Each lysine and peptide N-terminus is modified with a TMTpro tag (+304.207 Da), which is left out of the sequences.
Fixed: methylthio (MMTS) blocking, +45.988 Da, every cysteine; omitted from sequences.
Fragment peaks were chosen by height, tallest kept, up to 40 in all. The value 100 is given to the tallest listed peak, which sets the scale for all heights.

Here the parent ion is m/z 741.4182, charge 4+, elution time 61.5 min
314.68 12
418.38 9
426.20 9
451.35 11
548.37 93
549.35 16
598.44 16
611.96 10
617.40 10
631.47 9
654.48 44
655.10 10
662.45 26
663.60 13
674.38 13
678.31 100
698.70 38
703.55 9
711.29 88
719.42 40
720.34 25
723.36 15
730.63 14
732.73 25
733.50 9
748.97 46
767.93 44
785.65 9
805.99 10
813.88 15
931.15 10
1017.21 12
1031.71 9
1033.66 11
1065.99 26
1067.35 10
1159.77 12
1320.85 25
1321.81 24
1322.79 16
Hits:
* KNPPTYSSSTSMAAVIGNPK 99%
Theoretical neutral mass: 2961.6415 Da
Intensity explained: 29%
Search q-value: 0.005
Protein's organism: Homo sapiens
Order not shown by the fragments: K1-N2, P3-S7, S8-V15
What each peak is: y2 at 548.37, y4 at 719.42, b7++ at 698.70, b15++ at 1065.99, y3 at 662.45, y2 13C at 549.35, y3 13C at 663.60, y1 at 451.35, b2++ at 426.20

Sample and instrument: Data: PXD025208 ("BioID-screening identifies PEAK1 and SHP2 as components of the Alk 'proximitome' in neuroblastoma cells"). The sample material stems from Homo sapiens. Streptavidin pull-down of biotinylated proteins, on-bead LysC/trypsin digestion, TMTpro 16-plex labelling, high-pH reversed-phase fractionation into 5 fractions; nanoLC C18 on Orbitrap Fusion Lumos, SPS-MS3 reporter quantitation. Experimental condition: strain: neuroblastoma cell line expressing inducible ALK-BirA*; material: cells; extract: streptavidin pull-down of biotinylated proteins. Proteolysis was carried out with trypsin. Spectra were acquired by CID fragmentation; the instrument was Orbitrap Fusion Lumos. The fragment scans are low resolution (about ±0.5 m/z).